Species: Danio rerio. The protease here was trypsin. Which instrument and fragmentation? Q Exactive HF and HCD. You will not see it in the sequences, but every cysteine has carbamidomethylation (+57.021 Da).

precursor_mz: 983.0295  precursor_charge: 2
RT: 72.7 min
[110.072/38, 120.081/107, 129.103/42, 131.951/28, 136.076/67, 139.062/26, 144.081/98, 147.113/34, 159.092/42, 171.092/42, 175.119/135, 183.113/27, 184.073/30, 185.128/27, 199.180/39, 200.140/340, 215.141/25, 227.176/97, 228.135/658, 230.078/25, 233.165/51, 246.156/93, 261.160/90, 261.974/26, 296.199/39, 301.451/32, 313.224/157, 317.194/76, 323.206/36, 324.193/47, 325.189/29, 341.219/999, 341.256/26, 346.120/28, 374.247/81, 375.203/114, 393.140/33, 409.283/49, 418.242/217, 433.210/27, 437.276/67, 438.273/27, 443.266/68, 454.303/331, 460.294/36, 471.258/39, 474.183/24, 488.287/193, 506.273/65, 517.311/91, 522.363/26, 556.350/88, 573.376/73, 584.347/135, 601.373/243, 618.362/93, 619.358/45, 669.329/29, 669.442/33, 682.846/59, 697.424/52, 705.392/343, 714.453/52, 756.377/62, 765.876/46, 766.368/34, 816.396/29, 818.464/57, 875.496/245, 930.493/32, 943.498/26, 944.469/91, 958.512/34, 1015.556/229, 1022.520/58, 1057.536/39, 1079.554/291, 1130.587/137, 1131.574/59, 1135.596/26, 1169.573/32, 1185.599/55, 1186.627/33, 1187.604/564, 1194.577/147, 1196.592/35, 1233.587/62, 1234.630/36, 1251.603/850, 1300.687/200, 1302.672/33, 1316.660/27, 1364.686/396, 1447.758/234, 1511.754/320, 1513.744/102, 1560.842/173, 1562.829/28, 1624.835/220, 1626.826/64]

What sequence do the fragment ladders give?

With a charge of 2+, the precursor at m/z 983.0295 amounts to 1964.044 Da as a neutral molecule.

Stepping through the y ions from the C-terminus, beginning from water plus a proton (19.018):
y1 175.119: +156.101 = R
y2 246.156: +71.037 = A
y3 317.194: +71.038 = A
y4 418.242: +101.048 = T
y5 517.311: +99.069 = V
y6 618.362: +101.051 = T
y7 705.392: +87.030 = S
y9 875.496: +170.104 = a mass that would fit A + V, or G + L/I
y11 1079.554: +204.058 = a mass that would fit G + M(+15.99)
y12 1194.577: +115.023 = D
y13 1251.603: +57.026 = G
y14 1364.686: +113.083 = L/I
y15 1511.754: +147.068 = F
y16 1624.835: +113.081 = L/I
From: last y ion; to: whole peptide (MH+); difference: 340.22 = a gap, not read here

Take a proton (1.007) as the start and read the b series from the N-terminus:
b2 228.135: +227.128 = a mass that would fit A + R, or L/I + N, or Q + V
b3 341.219: +113.084 = L/I
b4 454.303: +113.084 = L/I
b5 601.373: +147.070 = F
b6 714.453: +113.080 = L/I

Putting the steps together: <227.128>LLFLGD<204.058><170.104>STVTAAR. This is not a full sequence. L = Leu or Ile.

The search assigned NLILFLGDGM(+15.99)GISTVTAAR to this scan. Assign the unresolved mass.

NL weighs 227.127, for the gap of 227.128.
GM(+15.99) weighs 204.057, for the gap of 204.058.
GI weighs 170.106, for the gap of 170.104.
The whole peptide comes to 1964.040 Da, against 1964.044 measured.

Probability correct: 99%
Fragment matches: 175.12 y1 +R; 246.16 y2 +A; 317.19 y3 +A; 418.24 y4 +T; 517.31 y5 +V; 618.36 y6 +T; 705.39 y7 +S; 875.50 y9 +GI; 1079.55 y11 +GM(+15.99); 1194.58 y12 +D; 1251.60 y13 +G; 1364.69 y14 +L; 682.85 y14 2+; 1511.75 y15 +F; 756.38 y15 2+; 1624.84 y16 +L; 228.14 b2 +NL; 341.22 b3 +I; 454.30 b4 +L; 601.37 b5 +F; 714.45 b6 +L; 1015.56 y11-CH4SO; 1130.59 y12-CH4SO; 1187.60 y13-CH4SO; 1233.59 y13-H2O; 1300.69 y14-CH4SO; 1447.76 y15-CH4SO; 1560.84 y16-CH4SO; 323.21 b3-H2O; 324.19 b3-NH3; 437.28 b4-NH3; 584.35 b5-NH3; 697.42 b6-NH3; 200.14 a2; 313.22 a3; 573.38 a5; 199.18 int LI-CO; 227.18 int LI; 230.08 int GDG; 233.17 int LF-CO; 261.16 int LF; 374.25 int ILF; 433.21 int FLGD; 120.08 imm(F)